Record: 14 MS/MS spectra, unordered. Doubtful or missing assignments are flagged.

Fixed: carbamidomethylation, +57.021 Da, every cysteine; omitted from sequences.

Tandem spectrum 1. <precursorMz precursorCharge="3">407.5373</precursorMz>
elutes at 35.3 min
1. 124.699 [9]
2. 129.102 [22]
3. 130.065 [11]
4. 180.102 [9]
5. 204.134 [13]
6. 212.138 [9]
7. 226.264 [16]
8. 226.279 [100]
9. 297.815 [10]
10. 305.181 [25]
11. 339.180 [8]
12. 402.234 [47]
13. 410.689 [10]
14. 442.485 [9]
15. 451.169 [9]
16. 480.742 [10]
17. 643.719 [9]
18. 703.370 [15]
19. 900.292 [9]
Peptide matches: {"IM[+15.9949]KEWDPTGK": "90%"}
Neutral mass: 1219.590 Da
Annotated peaks:
  204.134 y2 +GK
  305.181 y3 +T
  402.234 y4 +P
  480.742 y8++
  129.102 y1-H2O

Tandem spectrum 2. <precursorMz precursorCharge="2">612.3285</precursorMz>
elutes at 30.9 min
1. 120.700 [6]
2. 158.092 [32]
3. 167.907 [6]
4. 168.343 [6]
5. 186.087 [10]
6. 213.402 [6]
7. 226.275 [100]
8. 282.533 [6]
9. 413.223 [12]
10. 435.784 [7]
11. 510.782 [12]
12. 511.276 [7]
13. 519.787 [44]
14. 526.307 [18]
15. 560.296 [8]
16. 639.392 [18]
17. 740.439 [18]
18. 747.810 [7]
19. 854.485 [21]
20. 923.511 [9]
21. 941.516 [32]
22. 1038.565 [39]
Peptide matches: {"NAPSNTLLTHR": "99%"}
Neutral mass: 1222.642 Da
Annotated peaks:
  413.223 y3 +THR
  526.307 y4 +L
  639.392 y5 +L
  740.439 y6 +T
  854.485 y7 +N
  941.516 y8 +S
  1038.565 y9 +P
  519.787 y9++
  186.087 b2 +NA
  923.511 y8-H2O
  510.782 y9-H2O++
  511.276 y9-NH3++
  158.092 a2

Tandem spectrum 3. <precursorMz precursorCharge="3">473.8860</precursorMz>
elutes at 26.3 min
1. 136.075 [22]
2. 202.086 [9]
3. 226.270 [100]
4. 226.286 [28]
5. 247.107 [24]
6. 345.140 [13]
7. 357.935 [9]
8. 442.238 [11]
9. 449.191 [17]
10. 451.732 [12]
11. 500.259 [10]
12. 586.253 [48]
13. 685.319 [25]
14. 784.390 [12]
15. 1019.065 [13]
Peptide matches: {"QYSEQVVHNCR": "90%"}
Neutral mass: 1418.636 Da
Annotated peaks:
  449.191 y3 +NCR
  586.253 y4 +H
  685.319 y5 +V
  784.390 y6 +V
  345.140 int(SEQ)
  136.075 immonium Y

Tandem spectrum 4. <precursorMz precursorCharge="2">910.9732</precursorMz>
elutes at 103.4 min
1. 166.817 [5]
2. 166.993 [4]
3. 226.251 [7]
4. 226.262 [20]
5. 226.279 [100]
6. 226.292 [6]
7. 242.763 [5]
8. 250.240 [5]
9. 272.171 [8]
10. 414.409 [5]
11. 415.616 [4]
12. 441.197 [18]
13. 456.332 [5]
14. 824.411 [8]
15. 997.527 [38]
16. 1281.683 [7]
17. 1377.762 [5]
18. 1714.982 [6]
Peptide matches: {"[-17.0265]-QTLDVANVPVDSVVEPR": "90%"}
Neutral mass: 1819.932 Da
Annotated peaks:
  272.171 y2 +PR
  997.527 y9
  1281.683 y12 +ANV
  441.197 b4
  824.411 b8

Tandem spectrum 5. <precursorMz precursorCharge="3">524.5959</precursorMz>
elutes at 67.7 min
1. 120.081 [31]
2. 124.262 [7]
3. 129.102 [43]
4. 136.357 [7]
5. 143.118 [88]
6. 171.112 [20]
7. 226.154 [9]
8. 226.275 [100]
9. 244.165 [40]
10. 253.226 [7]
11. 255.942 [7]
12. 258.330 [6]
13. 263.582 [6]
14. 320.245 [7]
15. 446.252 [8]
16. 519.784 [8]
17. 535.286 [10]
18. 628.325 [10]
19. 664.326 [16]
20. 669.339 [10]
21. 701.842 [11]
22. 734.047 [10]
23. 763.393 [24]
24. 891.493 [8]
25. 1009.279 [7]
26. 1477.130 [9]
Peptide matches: {"GLM[+15.9949]TDFKVEGSFPK": "99%"}
Neutral mass: 1570.766 Da
Annotated peaks:
  244.165 y2 +PK
  535.286 y5 +GSF
  664.326 y6 +E
  763.393 y7 +V
  891.493 y8 +K
  446.252 y8++
  519.784 y9++ +F
  171.112 b2 +GL
  129.102 y1-H2O
  226.154 y2-H2O
  143.118 a2
  120.081 immonium F

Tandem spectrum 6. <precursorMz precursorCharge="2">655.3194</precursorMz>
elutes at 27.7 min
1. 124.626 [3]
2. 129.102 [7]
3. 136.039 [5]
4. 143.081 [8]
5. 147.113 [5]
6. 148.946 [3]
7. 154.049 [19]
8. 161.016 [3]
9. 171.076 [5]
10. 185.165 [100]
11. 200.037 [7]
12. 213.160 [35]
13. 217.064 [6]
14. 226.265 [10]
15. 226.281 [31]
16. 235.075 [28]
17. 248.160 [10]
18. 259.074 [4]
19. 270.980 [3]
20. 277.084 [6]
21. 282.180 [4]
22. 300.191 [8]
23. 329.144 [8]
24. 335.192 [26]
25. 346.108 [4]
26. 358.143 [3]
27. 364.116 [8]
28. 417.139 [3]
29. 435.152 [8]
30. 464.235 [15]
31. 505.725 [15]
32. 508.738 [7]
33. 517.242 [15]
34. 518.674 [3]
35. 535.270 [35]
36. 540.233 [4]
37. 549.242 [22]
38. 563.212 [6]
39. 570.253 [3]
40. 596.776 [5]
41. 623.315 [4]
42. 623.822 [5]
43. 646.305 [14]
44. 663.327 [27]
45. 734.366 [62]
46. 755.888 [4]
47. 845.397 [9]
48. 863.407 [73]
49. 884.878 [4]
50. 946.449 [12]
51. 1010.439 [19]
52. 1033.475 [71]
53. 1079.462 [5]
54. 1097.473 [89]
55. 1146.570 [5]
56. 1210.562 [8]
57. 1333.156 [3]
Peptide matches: {"VLSM[+15.9949]EAQAESTK": "99%"}
Neutral mass: 1308.624 Da
Annotated peaks:
  147.113 y1 +K
  248.160 y2 +T
  335.192 y3 +S
  464.235 y4 +E
  535.270 y5 +A
  663.327 y6 +Q
  734.366 y7 +A
  863.407 y8 +E
  1010.439 y9 +M[+15.9949]
  505.725 y9++
  1097.473 y10 +S
  549.242 y10++
  1210.562 y11 +L
  213.160 b2 +VL
  300.191 b3 +S
  129.102 y1-H2O
  845.397 y8-H2O
  946.449 y9-CH4SO
  1033.475 y10-CH4SO
  1079.462 y10-H2O
  517.242 y10-CH4SO++
  540.233 y10-H2O++
  596.776 y11-H2O++
  282.180 b3-H2O
  185.165 a2
  623.315 parent-CH4SO++
  217.064 int(SM[+15.9949]-H2O)
  235.075 int(SM[+15.9949])
  259.074 int(M[+15.9949]E-H2O)
  277.084 int(M[+15.9949]E)
  329.144 int(EAQ)
  346.108 int(SM[+15.9949]E-H2O)
  364.116 int(SM[+15.9949]E)
  435.152 int(SM[+15.9949]EA)
  623.822 parent-CH4SO++ 13C

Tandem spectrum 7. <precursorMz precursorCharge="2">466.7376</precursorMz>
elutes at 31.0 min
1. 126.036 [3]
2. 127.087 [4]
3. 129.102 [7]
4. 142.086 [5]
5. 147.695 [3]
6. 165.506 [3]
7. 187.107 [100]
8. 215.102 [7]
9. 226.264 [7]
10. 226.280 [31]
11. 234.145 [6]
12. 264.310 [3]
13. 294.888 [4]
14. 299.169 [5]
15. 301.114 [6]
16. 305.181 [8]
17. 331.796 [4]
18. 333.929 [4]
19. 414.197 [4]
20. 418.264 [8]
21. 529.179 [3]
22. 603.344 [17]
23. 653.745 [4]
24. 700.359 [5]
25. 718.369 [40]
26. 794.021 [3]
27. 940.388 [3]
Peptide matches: {"DVDGQLASK": "99%"}
Neutral mass: 931.461 Da
Annotated peaks:
  234.145 y2 +SK
  305.181 y3 +A
  418.264 y4 +L
  603.344 y6 +GQ
  718.369 y7 +D
  215.102 b2 +DV
  129.102 y1-H2O
  700.359 y7-H2O
  187.107 a2
  299.169 int(GQL)
  301.114 int(DGQ)
  414.197 int(DGQL)

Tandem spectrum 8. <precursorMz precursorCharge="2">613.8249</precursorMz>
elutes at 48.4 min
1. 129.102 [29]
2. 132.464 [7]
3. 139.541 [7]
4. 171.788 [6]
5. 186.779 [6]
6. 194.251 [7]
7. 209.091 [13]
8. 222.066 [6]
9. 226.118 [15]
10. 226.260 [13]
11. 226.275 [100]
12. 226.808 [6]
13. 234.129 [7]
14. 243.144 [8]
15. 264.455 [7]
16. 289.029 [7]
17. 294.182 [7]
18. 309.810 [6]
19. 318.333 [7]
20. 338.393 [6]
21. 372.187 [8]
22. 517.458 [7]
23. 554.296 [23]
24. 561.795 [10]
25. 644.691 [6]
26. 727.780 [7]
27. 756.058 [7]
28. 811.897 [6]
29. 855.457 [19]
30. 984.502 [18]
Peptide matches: {"NKETSLPYFK": "90%"}
Neutral mass: 1225.635 Da
Annotated peaks:
  294.182 y2 +FK
  554.296 y4 +PY
  855.457 y7 +TSL
  984.502 y8 +E
  243.144 b2 +NK
  372.187 b3 +E
  129.102 y1-H2O
  226.118 b2-NH3

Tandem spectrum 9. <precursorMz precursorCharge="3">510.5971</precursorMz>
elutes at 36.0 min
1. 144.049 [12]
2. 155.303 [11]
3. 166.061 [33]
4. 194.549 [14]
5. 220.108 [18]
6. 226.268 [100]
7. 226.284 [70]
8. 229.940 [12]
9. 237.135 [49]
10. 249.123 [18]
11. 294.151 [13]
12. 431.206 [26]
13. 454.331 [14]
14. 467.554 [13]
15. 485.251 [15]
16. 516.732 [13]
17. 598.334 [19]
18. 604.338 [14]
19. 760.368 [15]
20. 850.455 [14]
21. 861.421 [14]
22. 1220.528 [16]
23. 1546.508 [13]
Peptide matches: {"VHTFIATSEIHM[+15.9949]K": "99%"}
Neutral mass: 1528.769 Da
Annotated peaks:
  294.151 y2 +M[+15.9949]K
  431.206 y3 +H
  760.368 y6 +SEI
  861.421 y7 +T
  237.135 b2 +VH
  485.251 b4 +TF
  598.334 b5 +I

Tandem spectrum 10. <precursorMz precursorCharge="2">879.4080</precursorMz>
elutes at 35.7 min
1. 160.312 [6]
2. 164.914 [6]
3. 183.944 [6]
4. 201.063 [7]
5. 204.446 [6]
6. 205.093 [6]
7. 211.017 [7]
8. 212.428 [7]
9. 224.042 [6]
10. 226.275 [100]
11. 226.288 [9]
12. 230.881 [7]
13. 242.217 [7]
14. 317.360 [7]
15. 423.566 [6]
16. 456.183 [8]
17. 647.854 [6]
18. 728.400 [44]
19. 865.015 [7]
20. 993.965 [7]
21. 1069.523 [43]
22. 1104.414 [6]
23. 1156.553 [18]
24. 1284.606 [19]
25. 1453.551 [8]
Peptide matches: {"GGGSGSAGASPEDPAVAGTGR": "60%", "anything else": "40%"}
Neutral mass: 1756.801 Da
Annotated peaks:
  728.400 y8
  1069.523 y11 +PED
  1156.553 y12 +S
  1284.606 y14 +GA
  456.183 b7-H2O

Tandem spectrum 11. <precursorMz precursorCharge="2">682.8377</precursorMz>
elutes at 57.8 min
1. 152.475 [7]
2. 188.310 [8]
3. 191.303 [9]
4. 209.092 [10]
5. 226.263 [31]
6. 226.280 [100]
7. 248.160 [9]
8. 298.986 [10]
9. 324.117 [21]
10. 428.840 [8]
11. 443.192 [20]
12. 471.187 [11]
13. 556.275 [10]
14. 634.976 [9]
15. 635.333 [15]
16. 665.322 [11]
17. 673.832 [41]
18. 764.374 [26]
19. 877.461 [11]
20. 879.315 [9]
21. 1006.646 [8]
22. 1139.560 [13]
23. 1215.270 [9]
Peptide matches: {"QPDFIETASQTK": "90%"}
Neutral mass: 1363.661 Da
Annotated peaks:
  248.160 y2 +TK
  635.333 y6
  764.374 y7 +E
  877.461 y8 +I
  1139.560 y10 +DF
  209.092 b2-NH3
  324.117 b3-NH3
  471.187 b4-NH3
  673.832 parent-H2O++

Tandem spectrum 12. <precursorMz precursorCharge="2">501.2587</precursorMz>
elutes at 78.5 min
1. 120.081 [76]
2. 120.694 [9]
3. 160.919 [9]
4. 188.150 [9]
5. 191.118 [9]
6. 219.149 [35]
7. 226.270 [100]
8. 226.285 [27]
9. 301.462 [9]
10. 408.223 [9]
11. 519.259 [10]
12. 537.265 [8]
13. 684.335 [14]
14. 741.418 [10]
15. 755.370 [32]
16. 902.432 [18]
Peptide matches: {"VFAFENFK": "99%"}
Neutral mass: 1000.503 Da
Annotated peaks:
  408.223 y3 +NFK
  537.265 y4 +E
  684.335 y5 +F
  755.370 y6 +A
  902.432 y7 +F
  519.259 y4-H2O
  219.149 a2
  120.081 immonium F

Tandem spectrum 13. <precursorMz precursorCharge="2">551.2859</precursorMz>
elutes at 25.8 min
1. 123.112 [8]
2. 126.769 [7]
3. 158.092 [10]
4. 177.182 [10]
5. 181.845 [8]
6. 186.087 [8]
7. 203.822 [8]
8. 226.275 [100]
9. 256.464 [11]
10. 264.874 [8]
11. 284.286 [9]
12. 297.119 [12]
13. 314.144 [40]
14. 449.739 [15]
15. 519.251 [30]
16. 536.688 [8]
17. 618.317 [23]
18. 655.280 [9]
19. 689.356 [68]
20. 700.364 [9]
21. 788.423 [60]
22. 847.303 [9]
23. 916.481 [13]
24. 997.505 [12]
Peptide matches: {"NAQVAVEQSR": "99%"}
Neutral mass: 1100.557 Da
Annotated peaks:
  519.251 y4
  618.317 y5 +V
  689.356 y6 +A
  788.423 y7 +V
  916.481 y8 +Q
  186.087 b2 +NA
  314.144 b3 +Q
  449.739 y8-H2O++
  297.119 b3-NH3
  158.092 a2

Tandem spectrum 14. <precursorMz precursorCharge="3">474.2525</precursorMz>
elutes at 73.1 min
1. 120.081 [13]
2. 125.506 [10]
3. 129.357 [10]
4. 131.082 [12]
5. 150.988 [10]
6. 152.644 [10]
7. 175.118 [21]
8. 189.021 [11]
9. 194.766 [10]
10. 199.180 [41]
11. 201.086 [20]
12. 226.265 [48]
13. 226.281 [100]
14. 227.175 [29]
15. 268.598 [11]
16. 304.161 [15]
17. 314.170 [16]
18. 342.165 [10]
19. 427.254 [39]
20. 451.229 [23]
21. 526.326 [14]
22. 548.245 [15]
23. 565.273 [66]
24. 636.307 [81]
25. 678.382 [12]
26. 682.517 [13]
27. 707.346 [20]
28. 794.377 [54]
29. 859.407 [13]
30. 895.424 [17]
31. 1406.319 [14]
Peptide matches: {"LIEAVTSAANFER": "99%"}
Neutral mass: 1419.736 Da
Annotated peaks:
  175.118 y1 +R
  304.161 y2 +E
  451.229 y3 +F
  565.273 y4 +N
  636.307 y5 +A
  707.346 y6 +A
  794.377 y7 +S
  895.424 y8 +T
  227.175 b2 +LI
  427.254 b4 +EA
  526.326 b5 +V
  548.245 y4-NH3
  199.180 a2
  201.086 int(EA)
  314.170 int(IEA)
  120.081 immonium F

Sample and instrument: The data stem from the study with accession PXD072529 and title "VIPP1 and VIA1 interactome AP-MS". Species listed for the study: Synechocystis sp. PCC 6803 and Chlamydomonas reinhardtii. The study identifies interaction partners of the chloroplast protein VIA1 and the thylakoid remodelling factor VIPP1, using FLAG and anti-VIPP1 co-immunoprecipitation with mass spectrometry in Chlamydomonas reinhardtii under standard and high light, in wild type and via1 backgrounds, with bead-only or untagged controls. A FLAG IP of a tagged VIA1 ortholog in Synechocystis sp. PCC 6803 tests conservation. Conditions of this sample: extract: co-immunoprecipitation eluate, in-gel trypsin digest. Digestion: trypsin. Fragmentation was done with HCD.